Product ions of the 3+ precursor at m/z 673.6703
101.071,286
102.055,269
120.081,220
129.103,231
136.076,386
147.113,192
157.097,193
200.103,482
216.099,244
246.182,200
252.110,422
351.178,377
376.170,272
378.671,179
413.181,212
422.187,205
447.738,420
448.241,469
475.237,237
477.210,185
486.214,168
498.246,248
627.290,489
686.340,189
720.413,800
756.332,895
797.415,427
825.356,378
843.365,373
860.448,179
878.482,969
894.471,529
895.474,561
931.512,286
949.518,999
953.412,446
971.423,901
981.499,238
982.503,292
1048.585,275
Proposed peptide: (cam)-GHVFEESQVAGTPMFVVK
Confidence: 65%
Competing matches: GH(cam)VFEESQVAGTPMFVVK (25%)
Peak annotations, taking the likeliest candidate: 101.071 [Q immonium] | 102.055 [E immonium] | 120.081 [F immonium] | 129.103 [y1-H2O] | 147.113 [y1] | 216.099 [int SQ] | 246.182 [y2] | 252.110 [b2] | 351.178 [b3] | 376.170 [int PMF] | 378.671 [b6²⁺] | 413.181 [b7-H2O²⁺] | 422.187 [b7²⁺] | 475.237 [int PMFV] | 477.210 [b8-H2O²⁺] | 486.214 [b8²⁺] | 498.246 [b4] | 627.290 [b5] | 720.413 [y6] | 756.332 [b6] | 825.356 [b7-H2O] | 843.365 [b7] | 878.482 [y8] | 931.512 [y9-H2O] | 949.518 [y9] | 953.412 [b8-H2O] | 971.423 [b8] | 1048.585 [y10]

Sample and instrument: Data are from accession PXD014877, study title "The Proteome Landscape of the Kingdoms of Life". Sample details: organism: Gallus gallus; fraction: high-pH fraction 7. The proteins were cleaved with trypsin. Fragmentation by HCD; spectra measured on Q Exactive.